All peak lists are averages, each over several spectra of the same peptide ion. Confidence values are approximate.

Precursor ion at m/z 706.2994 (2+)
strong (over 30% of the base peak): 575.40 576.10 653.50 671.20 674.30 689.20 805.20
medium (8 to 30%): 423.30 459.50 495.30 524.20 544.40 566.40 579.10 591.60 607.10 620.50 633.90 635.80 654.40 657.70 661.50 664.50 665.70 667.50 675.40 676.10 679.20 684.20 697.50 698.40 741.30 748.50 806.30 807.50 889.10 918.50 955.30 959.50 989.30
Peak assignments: 524.20 = y4, 661.50 = y5, 748.50 = y6, 805.20 = y7, 918.50 = y8, 495.30 = y9++, 575.40 = y10++, 423.30 = b3, 664.50 = b6, 959.50 = b9, 697.50 = precursor-H2O++, 806.30 = y7 isotope
Interpretation: FDC[+57.0215]ALGSHAMM[+15.9949]R (possible, 50%); alternatively FDC[+57.0215]ALGSHAM[+15.9949]MR (possible, 45%)
Positional isomers that this scan does not fully resolve.
Species: Escherichia coli

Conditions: Species sampled: Escherichia coli. Fragmented using CID. Fragment masses are of low resolution, good to about 0.5 m/z.